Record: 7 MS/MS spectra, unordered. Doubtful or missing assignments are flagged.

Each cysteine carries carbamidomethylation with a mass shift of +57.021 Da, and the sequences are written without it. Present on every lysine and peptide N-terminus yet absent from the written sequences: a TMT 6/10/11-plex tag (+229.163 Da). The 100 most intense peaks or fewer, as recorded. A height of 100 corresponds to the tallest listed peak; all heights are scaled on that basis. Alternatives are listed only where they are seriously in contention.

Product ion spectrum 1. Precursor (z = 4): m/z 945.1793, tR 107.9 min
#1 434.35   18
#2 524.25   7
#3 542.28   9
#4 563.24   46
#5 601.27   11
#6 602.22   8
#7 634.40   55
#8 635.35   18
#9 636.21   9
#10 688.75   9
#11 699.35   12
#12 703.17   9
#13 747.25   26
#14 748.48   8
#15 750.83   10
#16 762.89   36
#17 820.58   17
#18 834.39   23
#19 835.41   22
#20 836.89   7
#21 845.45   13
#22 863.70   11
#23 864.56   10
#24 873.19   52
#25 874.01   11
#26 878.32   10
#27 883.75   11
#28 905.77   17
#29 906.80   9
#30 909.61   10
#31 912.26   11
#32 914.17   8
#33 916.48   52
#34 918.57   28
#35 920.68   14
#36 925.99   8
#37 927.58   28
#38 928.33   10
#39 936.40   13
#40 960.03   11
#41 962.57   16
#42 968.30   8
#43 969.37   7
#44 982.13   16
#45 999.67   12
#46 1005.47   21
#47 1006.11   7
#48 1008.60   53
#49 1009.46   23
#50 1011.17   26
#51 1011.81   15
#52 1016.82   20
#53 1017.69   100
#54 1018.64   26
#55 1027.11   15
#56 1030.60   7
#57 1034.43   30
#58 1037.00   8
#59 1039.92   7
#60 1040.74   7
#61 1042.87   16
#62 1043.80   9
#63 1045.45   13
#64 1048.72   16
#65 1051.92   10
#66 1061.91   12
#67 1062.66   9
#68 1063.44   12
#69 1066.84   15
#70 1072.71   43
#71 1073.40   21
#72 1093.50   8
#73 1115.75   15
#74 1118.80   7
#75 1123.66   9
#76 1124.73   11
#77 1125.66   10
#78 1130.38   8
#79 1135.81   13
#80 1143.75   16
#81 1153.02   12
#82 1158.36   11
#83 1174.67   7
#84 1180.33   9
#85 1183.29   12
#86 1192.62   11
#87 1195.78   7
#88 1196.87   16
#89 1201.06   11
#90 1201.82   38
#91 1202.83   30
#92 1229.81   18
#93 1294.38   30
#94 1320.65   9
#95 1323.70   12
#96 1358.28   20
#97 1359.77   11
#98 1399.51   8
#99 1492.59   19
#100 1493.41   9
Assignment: SS[+79.9663]SQPSSCCSDPSKPGGNVEGATQSLAEQMR
Reliability: very weak, 30%
Close rivals: SSS[+79.9663]QPSSCCSDPSKPGGNVEGATQSLAEQMR (very weak, 30%); SSSQPS[+79.9663]SCCSDPSKPGGNVEGATQSLAEQMR (very weak, 15%); SSSQPSS[+79.9663]CCSDPSKPGGNVEGATQSLAEQMR (very weak, 10%)
Protein: Sequestosome-1 (SQSTM1, Q13501)
Annotated peaks (first sequence):
y3 434.35
y4 563.24
b4-H3PO4 601.27
y5 634.40
y5 13C 635.35
b4 699.35
y6 747.25
y20+++ 762.89
y7 834.39
y17++ 873.19
precursor-H3PO4++++ 920.68
y8 962.57
b14-H3PO4++ 968.30
b14++ 1017.69
b16-H3PO4++ or y9-H2O 1045.45
y18++ 1051.92
y9 1063.44
b8 1130.38
y20++ 1143.75
y11-NH3 1174.67
y21++ 1201.06
b19++ 1229.81
b20++ 1294.38
y12 1320.65
b22++ 1358.28
b23-H3PO4++ 1359.77
b23-H2O++ 1399.51
b11 1492.59
b11 13C 1493.41

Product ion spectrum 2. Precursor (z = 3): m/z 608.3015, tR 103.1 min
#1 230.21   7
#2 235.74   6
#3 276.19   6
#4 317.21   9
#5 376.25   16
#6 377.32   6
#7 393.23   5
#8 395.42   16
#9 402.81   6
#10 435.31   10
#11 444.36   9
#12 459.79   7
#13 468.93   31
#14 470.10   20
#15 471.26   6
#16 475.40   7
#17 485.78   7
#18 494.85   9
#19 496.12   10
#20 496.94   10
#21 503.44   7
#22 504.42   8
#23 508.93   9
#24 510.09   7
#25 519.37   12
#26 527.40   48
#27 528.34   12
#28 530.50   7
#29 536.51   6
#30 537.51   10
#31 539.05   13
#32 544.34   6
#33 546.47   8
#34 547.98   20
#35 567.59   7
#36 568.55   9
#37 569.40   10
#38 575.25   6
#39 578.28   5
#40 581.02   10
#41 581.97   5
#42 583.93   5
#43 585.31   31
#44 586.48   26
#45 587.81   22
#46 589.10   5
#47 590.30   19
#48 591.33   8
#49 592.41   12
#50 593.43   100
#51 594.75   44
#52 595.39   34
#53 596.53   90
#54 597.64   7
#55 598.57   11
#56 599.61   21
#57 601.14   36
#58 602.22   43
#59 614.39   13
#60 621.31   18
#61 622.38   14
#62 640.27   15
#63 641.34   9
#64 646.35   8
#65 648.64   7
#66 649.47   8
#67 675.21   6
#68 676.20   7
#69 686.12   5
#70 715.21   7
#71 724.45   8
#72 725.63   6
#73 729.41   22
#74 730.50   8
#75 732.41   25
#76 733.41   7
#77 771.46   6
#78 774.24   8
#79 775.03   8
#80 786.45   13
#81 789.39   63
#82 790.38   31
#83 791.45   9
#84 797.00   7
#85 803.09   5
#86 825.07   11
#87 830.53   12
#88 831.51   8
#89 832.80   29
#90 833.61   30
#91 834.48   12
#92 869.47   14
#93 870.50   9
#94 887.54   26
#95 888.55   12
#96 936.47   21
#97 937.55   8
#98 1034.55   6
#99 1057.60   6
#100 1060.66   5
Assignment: SPISN[+0.9840]GTFGFDGHTR
Reliability: very strong, 98%
Mods: deamidation on N5
Chemical formula: C77[13C]4H120N21[15N]O26
Mass error: -1.2 ppm
Share of listed intensity explained: 35%
Protein: Sodium-dependent phosphate transporter 2 (SLC20A2, Q08357)
Annotated peaks:
y2 276.19
b1 317.21
y7++ 395.42
b7-H2O++ 435.31
b7++ 444.36
y8++ 468.93
b8-H2O++ 508.93
y9++ 519.37
b3 527.40
b3 13C 528.34
b9-H2O++ 537.51
b9++ 546.47
y10++ 547.98
y5 585.31
b4 614.39
b5 729.41
b5 13C 730.50
y6 732.41
y6 13C 733.41
b6 786.45
y7 789.39
y7 13C 790.38
b14++ 825.07
b7-H2O 869.47
b7-H2O 13C 870.50
b7 887.54
b7 13C 888.55
y8 936.47
y8 13C 937.55
b8 1034.55

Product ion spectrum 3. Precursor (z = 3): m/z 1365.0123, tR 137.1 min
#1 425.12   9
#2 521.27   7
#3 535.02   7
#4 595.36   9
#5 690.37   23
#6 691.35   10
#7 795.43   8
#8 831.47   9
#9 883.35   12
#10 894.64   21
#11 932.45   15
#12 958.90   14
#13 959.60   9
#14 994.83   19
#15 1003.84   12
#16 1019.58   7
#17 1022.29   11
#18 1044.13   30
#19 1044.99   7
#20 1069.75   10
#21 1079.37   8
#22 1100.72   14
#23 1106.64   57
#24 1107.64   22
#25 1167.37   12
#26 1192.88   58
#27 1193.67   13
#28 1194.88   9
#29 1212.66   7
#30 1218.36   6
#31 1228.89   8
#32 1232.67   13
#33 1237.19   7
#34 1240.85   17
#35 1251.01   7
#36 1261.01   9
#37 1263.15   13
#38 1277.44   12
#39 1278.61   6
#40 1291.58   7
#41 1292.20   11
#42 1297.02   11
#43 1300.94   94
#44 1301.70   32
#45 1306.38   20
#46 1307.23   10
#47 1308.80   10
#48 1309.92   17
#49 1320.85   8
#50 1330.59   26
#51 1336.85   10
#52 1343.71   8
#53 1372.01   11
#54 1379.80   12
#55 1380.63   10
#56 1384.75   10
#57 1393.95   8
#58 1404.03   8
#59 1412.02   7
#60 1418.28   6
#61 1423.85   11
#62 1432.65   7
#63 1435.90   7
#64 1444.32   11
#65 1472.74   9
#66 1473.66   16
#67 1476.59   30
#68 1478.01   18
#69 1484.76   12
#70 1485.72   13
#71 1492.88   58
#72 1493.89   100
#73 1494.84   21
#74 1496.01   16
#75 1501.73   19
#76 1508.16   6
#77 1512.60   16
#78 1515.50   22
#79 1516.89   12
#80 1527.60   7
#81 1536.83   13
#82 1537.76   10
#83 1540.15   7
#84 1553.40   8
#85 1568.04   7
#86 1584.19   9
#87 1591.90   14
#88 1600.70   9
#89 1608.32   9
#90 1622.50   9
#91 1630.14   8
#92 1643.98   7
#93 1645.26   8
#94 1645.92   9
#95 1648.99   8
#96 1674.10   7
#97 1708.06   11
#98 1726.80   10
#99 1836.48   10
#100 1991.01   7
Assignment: GTNVMVTHYFLPPDDAVPSDDDLGTVPDYNQLK with an M+1 precursor
Reliability: strong, 95%
Mods: only the fixed ones
Chemical formula: C177[13C]8H281N41[15N]2O59S
Share of listed intensity explained: 44%
Protein: Host cell factor 1 (HCFC1, P51610)
Annotated peaks:
b10++ 690.37
b12++ 795.43
b6 831.47
y5 894.64
b7 932.45
b16++ or y16-H2O++ 994.83
y16++ 1003.84
b17++ 1044.13
b8 1069.75
y7 1106.64
y7 13C 1107.64
b9 1232.67
b21++ 1251.01
y22-H2O++ 1291.58
y22++ 1300.94
b22++ 1308.80
b10 1379.80
b10 13C 1380.63
b24-H2O++ 1384.75
b24++ 1393.95
b25++ 1444.32
y11 1476.59
b26-H2O++ 1484.76
b11 1492.88
b26++ 1493.89
y25++ 1512.60
y12 1591.90
y27-H2O++ 1622.50

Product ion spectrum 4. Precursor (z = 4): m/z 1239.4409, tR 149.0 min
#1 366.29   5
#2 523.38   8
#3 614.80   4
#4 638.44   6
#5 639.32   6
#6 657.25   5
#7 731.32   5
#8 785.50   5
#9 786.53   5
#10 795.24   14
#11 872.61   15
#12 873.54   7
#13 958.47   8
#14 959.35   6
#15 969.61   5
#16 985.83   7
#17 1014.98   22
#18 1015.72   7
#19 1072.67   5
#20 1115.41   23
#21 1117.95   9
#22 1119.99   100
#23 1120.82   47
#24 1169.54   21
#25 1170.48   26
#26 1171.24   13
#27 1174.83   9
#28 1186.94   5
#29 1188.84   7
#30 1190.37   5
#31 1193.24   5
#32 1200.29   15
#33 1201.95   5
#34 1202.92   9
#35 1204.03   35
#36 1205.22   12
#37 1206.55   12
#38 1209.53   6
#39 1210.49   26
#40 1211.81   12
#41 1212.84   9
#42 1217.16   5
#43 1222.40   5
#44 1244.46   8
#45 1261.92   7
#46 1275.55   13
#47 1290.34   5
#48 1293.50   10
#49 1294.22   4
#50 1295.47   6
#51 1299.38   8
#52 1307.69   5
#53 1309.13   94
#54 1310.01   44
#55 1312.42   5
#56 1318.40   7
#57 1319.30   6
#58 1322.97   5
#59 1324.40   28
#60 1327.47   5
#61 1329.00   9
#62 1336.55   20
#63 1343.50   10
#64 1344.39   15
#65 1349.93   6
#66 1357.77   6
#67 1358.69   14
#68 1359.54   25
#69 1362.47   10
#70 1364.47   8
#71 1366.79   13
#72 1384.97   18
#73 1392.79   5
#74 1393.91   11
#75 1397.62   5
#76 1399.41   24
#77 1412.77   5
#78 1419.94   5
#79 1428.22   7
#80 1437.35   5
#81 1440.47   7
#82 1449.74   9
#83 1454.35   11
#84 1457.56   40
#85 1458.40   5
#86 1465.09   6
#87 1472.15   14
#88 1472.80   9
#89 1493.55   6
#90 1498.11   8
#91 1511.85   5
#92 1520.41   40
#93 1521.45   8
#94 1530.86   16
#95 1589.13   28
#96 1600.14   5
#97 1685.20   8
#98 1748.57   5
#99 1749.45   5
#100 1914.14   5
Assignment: LLEIATKPTYPPMNPIPAPLPPDIPSFNLIGDSLSFDFK with an M+1 precursor
Reliability: moderate, 75%
Close rivals: LLEIATKPTYPPMN[+0.9840]PIPAPLPPDIPSFNLIGDSLSFDFK (very weak, 20%)
Protein: Merlin (NF2, P35240)
Annotated peaks (first sequence):
y2 523.38
y3 638.44
y4 785.50
b10++ 795.24
y5 872.61
y5 13C 873.54
y6 985.83
b16++ 1119.99
y19++ or y8-H2O 1169.54
b18++ 1204.03
b20++ 1309.13
y10 1357.77
y23++ 1358.69
y33+++ 1362.47
b23-H2O++ 1454.35
y36+++ 1457.56
b10 1589.13
b13 1914.14

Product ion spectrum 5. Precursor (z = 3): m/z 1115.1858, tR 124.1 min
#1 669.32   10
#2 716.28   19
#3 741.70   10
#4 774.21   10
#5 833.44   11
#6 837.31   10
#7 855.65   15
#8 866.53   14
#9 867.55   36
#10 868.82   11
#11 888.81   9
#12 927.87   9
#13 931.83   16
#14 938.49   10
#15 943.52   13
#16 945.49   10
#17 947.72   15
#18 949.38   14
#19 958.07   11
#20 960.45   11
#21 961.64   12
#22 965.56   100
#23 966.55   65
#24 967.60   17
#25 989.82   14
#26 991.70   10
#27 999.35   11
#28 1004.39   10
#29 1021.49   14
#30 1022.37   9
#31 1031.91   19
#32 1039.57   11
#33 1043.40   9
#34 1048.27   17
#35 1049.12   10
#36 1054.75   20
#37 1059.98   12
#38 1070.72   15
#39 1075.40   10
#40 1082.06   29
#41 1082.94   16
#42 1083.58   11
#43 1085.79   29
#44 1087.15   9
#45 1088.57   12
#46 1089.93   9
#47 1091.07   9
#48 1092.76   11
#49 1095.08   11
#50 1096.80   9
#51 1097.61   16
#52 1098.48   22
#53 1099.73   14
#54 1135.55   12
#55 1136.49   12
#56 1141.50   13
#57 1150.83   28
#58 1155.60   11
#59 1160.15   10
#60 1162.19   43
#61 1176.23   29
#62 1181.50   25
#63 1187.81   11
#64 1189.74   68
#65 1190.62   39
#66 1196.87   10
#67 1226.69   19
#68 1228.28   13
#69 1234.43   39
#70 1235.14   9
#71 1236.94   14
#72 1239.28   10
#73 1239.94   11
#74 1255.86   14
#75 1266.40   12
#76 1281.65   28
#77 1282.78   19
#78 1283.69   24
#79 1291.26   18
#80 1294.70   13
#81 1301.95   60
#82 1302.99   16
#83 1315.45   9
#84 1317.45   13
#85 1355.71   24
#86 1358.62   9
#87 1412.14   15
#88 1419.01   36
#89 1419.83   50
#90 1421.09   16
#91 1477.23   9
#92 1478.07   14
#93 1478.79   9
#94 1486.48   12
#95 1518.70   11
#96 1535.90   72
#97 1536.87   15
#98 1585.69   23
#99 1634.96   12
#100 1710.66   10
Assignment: YDGSTIVPGEQGAEYQ[+0.9840]HFIQQCTDDVR
Reliability: weak, 45%
Close rivals: YDGSTIVPGEQGAEYQHFIQQ[+0.9840]CTDDVR (very weak, 25%); YDGSTIVPGEQGAEYQHFIQ[+0.9840]QCTDDVR (very weak, 15%); YDGSTIVPGEQ[+0.9840]GAEYQHFIQQCTDDVR (very weak, 10%)
Protein: Coactosin-like protein (COTL1, Q14019)
Annotated peaks (first sequence):
b6 866.53
b7 965.56
b7 13C 966.55
y8 1021.49
y8 13C 1022.37
y19++ 1141.50
b19++ 1162.19
y20++ 1189.74
y21++ 1239.94
y10 1281.65
y10 13C 1282.78
y25++ 1419.01
b25++ 1535.90
y13 1710.66

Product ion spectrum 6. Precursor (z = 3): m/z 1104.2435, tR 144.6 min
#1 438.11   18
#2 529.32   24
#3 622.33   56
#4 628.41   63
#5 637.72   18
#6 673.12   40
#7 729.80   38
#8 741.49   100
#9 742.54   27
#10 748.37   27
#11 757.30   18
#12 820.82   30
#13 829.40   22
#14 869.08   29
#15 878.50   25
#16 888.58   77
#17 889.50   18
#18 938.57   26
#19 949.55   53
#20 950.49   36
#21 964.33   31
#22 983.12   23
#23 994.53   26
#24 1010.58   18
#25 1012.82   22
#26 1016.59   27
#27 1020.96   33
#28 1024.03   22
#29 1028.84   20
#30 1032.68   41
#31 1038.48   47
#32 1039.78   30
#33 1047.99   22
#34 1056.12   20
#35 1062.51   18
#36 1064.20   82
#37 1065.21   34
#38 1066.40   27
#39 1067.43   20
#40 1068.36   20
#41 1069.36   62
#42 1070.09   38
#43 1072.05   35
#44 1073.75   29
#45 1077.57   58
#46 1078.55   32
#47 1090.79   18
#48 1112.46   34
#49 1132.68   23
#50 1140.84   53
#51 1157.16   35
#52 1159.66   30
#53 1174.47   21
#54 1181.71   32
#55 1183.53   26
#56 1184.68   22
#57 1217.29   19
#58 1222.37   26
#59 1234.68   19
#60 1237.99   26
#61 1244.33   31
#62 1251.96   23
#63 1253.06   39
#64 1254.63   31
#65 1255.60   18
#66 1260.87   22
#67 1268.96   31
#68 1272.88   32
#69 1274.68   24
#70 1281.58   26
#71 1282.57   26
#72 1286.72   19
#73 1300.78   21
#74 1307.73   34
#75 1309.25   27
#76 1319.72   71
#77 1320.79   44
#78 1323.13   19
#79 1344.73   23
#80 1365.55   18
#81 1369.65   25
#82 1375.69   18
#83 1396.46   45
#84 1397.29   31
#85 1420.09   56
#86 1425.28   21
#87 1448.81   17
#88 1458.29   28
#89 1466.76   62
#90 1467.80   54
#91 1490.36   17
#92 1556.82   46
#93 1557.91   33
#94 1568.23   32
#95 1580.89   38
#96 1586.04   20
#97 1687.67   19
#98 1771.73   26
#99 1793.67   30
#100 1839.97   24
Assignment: TNDPFIQEVALVTLGNNAAYSFNQNAIR with an M+1 precursor
Reliability: strong, 85%
Mods: only the fixed ones
Chemical formula: C144[13C]4H230N39[15N]O46
Share of listed intensity explained: 16%
Protein: Armadillo repeat-containing X-linked protein 1 (ARMCX1, Q9P291)
Annotated peaks:
y8 949.55
y8 13C 950.49
b17++ 1028.84
b18++ 1064.20
b19-H2O++ 1090.79
y9 1112.46
b8 1174.47
y10 1183.53
y10 13C 1184.68
y11 1254.63
b10 1344.73
y25++ 1375.69
y27++ 1490.36
b12 1556.82
b12 13C 1557.91
b27++ 1568.23

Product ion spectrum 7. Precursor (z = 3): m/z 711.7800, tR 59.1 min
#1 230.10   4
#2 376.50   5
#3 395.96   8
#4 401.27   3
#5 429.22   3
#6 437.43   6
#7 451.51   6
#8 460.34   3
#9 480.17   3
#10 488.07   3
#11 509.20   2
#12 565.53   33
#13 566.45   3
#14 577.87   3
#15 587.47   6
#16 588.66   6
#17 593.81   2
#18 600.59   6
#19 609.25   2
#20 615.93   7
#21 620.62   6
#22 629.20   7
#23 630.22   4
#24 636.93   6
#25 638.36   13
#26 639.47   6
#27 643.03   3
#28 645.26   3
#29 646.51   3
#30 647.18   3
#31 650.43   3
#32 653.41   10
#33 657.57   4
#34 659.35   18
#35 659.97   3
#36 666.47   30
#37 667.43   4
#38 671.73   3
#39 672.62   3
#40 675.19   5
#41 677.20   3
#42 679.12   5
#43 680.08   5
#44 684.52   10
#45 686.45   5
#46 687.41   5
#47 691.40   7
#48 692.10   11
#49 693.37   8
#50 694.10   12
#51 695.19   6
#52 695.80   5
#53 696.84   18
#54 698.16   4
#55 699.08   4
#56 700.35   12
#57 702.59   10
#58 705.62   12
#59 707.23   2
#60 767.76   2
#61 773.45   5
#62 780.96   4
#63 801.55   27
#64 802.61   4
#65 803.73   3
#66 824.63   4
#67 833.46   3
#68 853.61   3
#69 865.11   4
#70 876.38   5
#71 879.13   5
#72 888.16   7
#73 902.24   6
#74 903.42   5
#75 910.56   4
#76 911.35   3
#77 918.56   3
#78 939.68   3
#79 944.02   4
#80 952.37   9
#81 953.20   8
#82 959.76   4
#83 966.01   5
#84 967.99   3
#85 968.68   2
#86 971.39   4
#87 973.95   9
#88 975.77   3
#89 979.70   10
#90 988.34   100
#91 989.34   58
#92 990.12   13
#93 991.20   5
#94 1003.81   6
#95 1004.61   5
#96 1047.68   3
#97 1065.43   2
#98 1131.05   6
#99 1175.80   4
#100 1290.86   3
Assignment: KVDTTPNQGKK with an M+1 precursor
Reliability: very strong, 99%
Mods: only the fixed ones
Chemical formula: C83[13C]16H170N20[15N]4O26
Share of listed intensity explained: 17%
Protein: Ribosome-binding protein 1 (RRBP1, Q9P2E9)
Annotated peaks:
y6++ 565.53
b1 587.47
y8++ 666.47
b2 686.45
b9++ 700.35
precursor-H2O+++ 705.62
b3 801.55
b3 13C 802.61
y4 918.56

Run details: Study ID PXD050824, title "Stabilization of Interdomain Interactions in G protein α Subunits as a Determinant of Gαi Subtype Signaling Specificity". The sample was prepared from Homo sapiens. Proximity-labeling proteomics compared the interaction partners of the closely related G protein subunits Gαi1 and Gαi2 to explain why Gαi1 engages targets such as PDZ-RhoGEF more strongly. Labeled proteins were digested on bead, multiplexed with TMT 11-plex and fractionated, so each run mixes all conditions. On-bead tryptic digestion of proximity-labeled proteins, TMT 11-plex labeling, high-pH reversed-phase fractionation into eight fractions; nanoLC C18 50 cm, Orbitrap Fusion with multinotch SPS-MS3 quantitation. Peptides were produced with trypsin as the protease. Fragmentation by CID; spectra measured on Orbitrap Fusion. Low-resolution MS/MS; allow 0.5 m/z on fragment masses.